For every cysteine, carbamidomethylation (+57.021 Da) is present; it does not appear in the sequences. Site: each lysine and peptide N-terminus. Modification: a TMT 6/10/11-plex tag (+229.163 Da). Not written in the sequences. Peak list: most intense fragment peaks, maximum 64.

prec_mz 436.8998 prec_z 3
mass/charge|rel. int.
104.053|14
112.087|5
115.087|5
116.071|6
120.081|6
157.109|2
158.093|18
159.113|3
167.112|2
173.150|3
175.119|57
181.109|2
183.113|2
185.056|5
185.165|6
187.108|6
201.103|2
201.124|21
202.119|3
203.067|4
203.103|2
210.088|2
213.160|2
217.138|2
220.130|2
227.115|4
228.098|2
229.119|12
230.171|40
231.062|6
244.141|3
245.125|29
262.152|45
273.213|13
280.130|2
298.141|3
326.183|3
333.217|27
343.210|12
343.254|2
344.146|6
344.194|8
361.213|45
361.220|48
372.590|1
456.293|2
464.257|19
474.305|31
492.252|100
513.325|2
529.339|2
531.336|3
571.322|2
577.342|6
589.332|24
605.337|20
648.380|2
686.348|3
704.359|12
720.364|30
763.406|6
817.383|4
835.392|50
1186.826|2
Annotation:
y1: 175.119
y2: 262.152
y3: 361.220
y4: 474.305
y5: 589.332
y6: 704.359
b1: 361.213
b2: 492.252
b3: 605.337
b4: 720.364
b5: 835.392
y1-18: 157.109
y1-17: 158.093
y2-18: 244.141
y2-17: 245.125
y3-18: 343.210
y3-17: 344.194
y4-18: 456.293
y5-18: 571.322
y6-18: 686.348
b5-18: 817.383
a1: 333.217
a2: 464.257
a3: 577.342
int VS-28: 159.113
int IV-28: 185.165
int VS: 187.108
int LD-28: 201.124
int DD-28: 203.067
int IV: 213.160
int LD: 229.119
int DD: 231.062
int LDD: 344.146
imm M: 104.053
imm R-17: 112.087
intact tag: 230.171
Call: MMLDDIVSR
Confidence in the match: 0.99
Could also be: n/a
PTMs: only the fixed ones; Monoisotopic mass: 1307.6780 Da; Matched intensity: 89%; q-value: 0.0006; Protein match: Far upstream element-binding protein 2 (KHSRP, Q92945); Location: 206-214; Organism: Homo sapiens; Precursor neutral mass: 1307.678 Da; Order not shown by the fragments: none

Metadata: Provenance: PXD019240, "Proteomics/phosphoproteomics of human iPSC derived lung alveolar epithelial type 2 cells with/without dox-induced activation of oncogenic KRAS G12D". Sample origin: Homo sapiens. Conditions of this sample: strain: iPSC line with NKX2-1 GFP and SFTPC tdTomato reporters; material: iPSC-derived alveolar epithelial type 2 cells; genotype: doxycycline-inducible KRAS G12D in AAVS1; extract: whole proteome; tmt mix: doxycycline vs vehicle. The protein sample was treated with trypsin for digestion. The experiment used Q Exactive HF-X as its mass spectrometer. Fragment m/z values are singly charged equivalents where a charge could be assigned, and as recorded otherwise.